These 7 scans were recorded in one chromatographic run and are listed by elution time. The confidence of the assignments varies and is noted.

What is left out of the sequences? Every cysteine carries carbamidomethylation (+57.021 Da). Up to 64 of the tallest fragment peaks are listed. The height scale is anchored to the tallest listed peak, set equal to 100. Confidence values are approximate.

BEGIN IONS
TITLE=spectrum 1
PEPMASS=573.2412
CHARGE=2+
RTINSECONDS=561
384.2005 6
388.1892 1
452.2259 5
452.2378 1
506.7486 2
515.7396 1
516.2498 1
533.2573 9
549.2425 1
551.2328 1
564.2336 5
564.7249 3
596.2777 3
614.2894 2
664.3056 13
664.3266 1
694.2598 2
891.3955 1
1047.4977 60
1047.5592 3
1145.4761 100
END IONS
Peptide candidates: {"RSAS[Phospho]PDYNR": "80%", "RS[Phospho]ASPDYNR": "10%"}
These differ only in where the modification sits.
Annotated peaks, taking the likeliest candidate:
452.2259,y3
664.3056,y5
694.2598,b6
549.2425,y4-H2O
891.3955,y8-H3PO4
384.2005,b4-H3PO4
596.2777,b6-H3PO4
564.2336,p-H2O(2+)
564.7249,p-NH3(2+)
1145.4761,p

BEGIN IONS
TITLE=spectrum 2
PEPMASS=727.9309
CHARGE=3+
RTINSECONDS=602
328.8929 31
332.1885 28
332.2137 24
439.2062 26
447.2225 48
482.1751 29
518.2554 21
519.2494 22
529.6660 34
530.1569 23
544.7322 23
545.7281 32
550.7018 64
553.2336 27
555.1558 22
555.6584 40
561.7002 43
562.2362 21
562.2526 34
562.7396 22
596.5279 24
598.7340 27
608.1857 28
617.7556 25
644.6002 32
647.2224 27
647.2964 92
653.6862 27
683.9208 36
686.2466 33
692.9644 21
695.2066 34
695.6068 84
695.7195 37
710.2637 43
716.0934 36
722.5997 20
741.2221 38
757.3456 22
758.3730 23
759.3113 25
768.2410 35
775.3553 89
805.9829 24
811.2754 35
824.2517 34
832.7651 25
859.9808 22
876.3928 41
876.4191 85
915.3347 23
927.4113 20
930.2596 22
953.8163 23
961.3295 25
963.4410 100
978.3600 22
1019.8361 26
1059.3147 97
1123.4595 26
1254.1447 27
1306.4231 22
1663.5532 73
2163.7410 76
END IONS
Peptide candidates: {"CRSDS[Phospho]EDECSTQEADGQK": "70%", "CRS[Phospho]DSEDECSTQEADGQK": "25%"}
These differ only in where the modification sits.
Annotated peaks, taking the likeliest candidate:
332.1885,y3
447.2225,y4
518.2554,y5
647.2964,y6
775.3553,y7
876.3928,y8
963.4410,y9
1123.4595,y10
562.2362,y10(2+)
1663.5532,y14
930.2596,b7
1059.3147,b8
530.1569,b8(2+)
653.6862,b10(2+)
768.2410,b12(2+)
832.7651,b13(2+)
757.3456,y7-H2O
553.2336,y10-H2O(2+)
617.7556,y11-H2O(2+)
961.3295,b8-H3PO4
695.2066,b11-H2O(2+)
824.2517,b13-NH3(2+)
562.7396,y10(2+)+i

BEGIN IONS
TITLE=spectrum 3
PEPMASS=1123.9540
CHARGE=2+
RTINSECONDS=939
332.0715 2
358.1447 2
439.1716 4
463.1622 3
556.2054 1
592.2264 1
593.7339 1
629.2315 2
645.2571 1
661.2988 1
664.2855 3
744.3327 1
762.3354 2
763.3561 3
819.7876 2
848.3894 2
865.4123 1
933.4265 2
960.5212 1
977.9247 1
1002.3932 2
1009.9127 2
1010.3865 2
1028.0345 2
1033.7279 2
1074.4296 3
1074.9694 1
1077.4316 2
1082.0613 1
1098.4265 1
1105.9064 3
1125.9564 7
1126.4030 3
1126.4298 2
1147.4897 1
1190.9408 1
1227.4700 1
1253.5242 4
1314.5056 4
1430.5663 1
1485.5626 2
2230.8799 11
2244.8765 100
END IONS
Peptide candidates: {"EVM[Oxidation]ESAVGNSSGSGQNEES[Phospho]PR": "90%"}
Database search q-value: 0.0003
Annotated peaks:
439.1716,y3
1227.4700,y11
1314.5056,y12
1485.5626,y14
592.2264,b5
762.3354,b7
358.1447,b3-H2O
645.2571,b6-H2O
744.3327,b7-H2O
1074.9694,p-H3PO4(2+)

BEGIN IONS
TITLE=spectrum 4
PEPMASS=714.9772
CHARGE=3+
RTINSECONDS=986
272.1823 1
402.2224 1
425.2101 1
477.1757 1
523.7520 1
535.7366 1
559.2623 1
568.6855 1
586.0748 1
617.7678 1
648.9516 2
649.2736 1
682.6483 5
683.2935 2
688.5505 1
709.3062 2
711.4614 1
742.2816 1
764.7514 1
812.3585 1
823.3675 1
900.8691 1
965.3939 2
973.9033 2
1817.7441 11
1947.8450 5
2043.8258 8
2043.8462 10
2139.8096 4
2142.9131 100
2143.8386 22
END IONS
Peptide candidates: {"VPEPPSSHSQGSGPSSGS[Phospho]PER": "40%", "VPEPPSSHSQGSGPSS[Phospho]GSPER": "5%", "VPEPPSSHSQGSGPS[Phospho]SGSPER": "5%", "VPEPPSSHSQGS[Phospho]GPSSGSPER": "5%"}
These differ only in where the modification sits.
Annotated peaks, taking the likeliest candidate:
1817.7441,y18
973.9033,y19(2+)
2043.8462,y20
523.7520,b10(2+)
900.8691,y18-NH3(2+)
965.3939,y19-NH3(2+)
709.3062,p-NH3(3+)
2142.9131,p

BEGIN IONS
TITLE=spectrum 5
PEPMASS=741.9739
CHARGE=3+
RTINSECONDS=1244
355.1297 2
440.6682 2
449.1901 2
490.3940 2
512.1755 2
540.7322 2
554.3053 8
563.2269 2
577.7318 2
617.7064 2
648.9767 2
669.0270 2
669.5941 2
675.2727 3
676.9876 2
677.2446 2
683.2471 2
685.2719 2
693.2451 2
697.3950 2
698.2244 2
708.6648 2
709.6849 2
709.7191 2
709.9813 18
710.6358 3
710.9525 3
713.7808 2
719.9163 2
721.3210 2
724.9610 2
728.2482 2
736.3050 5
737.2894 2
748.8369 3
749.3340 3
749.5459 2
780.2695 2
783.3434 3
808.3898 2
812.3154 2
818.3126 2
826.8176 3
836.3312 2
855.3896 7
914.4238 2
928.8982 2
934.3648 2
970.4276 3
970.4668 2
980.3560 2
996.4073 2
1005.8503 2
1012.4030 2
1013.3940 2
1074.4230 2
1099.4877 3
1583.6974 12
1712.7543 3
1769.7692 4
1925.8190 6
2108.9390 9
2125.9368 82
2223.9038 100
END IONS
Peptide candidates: {"SLS[Phospho]SGESGPGSPTHSHSLS[Phospho]PR": "40%", "SLS[Phospho]SGESGPGSPTHSHS[Phospho]LSPR": "10%", "S[Phospho]LSSGESGPGSPTHSHSLS[Phospho]PR": "10%", "SLS[Phospho]SGESGPGSPTHS[Phospho]HSLSPR": "5%"}
These differ only in where the modification sits.
Annotated peaks, taking the likeliest candidate:
748.8369,y14(2+)
1583.6974,y15
1712.7543,y16
1769.7692,y17
928.8982,y18(2+)
1012.4030,y19(2+)
675.2727,y19(3+)
512.1755,b5
728.2482,b7
783.3434,y15-H2O(2+)
1925.8190,y19-H3PO4
736.3050,p-NH3(3+)
2223.9038,p
749.3340,y14(2+)+i

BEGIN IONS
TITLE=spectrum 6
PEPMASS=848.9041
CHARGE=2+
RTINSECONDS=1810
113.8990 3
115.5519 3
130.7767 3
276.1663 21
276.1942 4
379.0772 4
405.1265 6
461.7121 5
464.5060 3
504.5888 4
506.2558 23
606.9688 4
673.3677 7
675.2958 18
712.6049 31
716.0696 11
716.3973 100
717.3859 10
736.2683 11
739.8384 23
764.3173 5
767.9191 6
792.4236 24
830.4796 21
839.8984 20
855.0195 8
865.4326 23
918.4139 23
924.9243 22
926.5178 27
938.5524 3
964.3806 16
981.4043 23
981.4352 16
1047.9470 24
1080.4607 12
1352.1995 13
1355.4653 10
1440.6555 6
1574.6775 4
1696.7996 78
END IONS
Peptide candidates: {"LSQM[Oxidation]QS[Phospho]PIPLTETR": "90%"}
Annotated peaks:
276.1663,y2
506.2558,y4
716.3973,y6
926.5178,y8
981.4043,b8
739.8384,y12-H2O(2+)
964.3806,b8-NH3
839.8984,p-H2O(2+)
1696.7996,p

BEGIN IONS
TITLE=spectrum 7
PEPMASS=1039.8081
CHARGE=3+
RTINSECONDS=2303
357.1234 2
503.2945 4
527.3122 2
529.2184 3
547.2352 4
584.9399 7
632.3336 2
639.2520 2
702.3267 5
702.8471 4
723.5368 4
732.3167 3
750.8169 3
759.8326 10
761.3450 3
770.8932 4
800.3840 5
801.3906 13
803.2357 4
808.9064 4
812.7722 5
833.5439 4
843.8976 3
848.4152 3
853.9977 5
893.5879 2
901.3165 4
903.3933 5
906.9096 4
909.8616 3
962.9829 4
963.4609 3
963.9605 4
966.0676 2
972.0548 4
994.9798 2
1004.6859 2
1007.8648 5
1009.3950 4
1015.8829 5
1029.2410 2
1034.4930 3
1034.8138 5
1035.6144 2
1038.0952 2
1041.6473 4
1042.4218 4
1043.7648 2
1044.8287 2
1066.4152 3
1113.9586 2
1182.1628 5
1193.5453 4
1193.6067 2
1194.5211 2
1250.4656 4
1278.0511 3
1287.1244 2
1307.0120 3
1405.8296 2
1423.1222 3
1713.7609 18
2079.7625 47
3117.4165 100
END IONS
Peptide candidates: {"SSVSDAPVHITAS[Phospho]GEPVPISEESEELDQK": "50%", "SSVSDAPVHIT[Phospho]ASGEPVPISEESEELDQK": "10%"}
These differ only in where the modification sits.
Annotated peaks, taking the likeliest candidate:
632.3336,y5
848.4152,y7
702.3267,y12(2+)
800.3840,y14(2+)
547.2352,b6
759.8326,b15(2+)
963.4609,y18-H3PO4(2+)
529.2184,b6-H2O
750.8169,b15-H2O(2+)
808.9064,b17-H3PO4(2+)
3117.4165,p
963.9605,y18-H3PO4(2+)+i

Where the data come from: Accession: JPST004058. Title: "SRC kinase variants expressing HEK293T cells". The material is from Homo sapiens. For digestion, trypsin was used.